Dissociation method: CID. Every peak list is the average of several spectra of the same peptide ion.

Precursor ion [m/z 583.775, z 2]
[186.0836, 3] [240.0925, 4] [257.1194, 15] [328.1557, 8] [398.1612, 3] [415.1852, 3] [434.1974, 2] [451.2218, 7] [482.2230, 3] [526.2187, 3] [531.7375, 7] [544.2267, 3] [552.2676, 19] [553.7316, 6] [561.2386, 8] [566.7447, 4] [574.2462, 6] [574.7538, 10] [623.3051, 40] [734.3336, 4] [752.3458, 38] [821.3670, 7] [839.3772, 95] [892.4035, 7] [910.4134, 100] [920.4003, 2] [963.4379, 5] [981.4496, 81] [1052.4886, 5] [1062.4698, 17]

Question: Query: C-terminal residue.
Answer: Arginine, symbol R.

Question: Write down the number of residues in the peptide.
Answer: Length: 11 residues.

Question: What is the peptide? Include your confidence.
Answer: NAAASEATFER - high

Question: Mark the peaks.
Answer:
ion	m/z
y3	451.22
y4	552.27
y5	623.31
y6	752.35
y7	839.38
y8	910.41
y9	981.45
y10	1052.49
b2	186.08
b3	257.12
b4	328.16
b5	415.19
b6	544.23
y3-NH3	434.20
y6-H2O	734.33
y7-H2O	821.37
y8-H2O	892.40
y9-H2O	963.44
y9-H2O++	482.22
b3-NH3	240.09
b5-NH3	398.16
b6-H2O	526.22
prec-H2O++	574.75